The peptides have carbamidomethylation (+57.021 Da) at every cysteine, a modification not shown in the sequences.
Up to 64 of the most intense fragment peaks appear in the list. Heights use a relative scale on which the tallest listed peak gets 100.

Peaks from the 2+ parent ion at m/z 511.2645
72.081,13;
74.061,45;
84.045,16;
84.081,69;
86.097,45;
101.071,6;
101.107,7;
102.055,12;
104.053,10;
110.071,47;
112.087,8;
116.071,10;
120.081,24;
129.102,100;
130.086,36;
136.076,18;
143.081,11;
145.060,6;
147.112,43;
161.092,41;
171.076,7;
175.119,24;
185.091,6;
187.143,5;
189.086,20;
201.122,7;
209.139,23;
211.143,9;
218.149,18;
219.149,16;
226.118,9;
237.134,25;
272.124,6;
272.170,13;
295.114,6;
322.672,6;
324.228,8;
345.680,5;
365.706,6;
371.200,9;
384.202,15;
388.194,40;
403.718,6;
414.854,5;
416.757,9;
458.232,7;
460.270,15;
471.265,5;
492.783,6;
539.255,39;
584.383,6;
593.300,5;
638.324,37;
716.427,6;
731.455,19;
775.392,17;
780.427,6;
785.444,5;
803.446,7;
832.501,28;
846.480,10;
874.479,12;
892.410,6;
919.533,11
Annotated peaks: y1 175.119; y4 539.255; y5 638.324; y6 2+ 388.194; b3 384.202; a2 219.149; imm(V) 72.081; imm(H) 110.071; imm(R-NH3) 112.087; imm(F) 120.081; imm(Y) 136.076
Proposed peptides:
* FVHVYSNR	0.99
Mods: none
Bonds covered: 4 of 7
Protein's organism: Mus musculus
Measured neutral mass: 1020.514 Da
Order not shown by the fragments: F1-V2, Y5-N7

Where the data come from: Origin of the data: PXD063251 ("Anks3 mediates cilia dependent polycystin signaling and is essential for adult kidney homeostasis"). The sample comes from Mus musculus. Conditions of this sample: strain: Pkd1 flox/flox; Pax8rtTA; TetOCre; material: primary kidney cell culture; extract: anti-Anks3 immunoprecipitate, 75 kDa gel band. The peptides come from proteins digested with trypsin. Tandem mass spectra were obtained on Q Exactive Plus.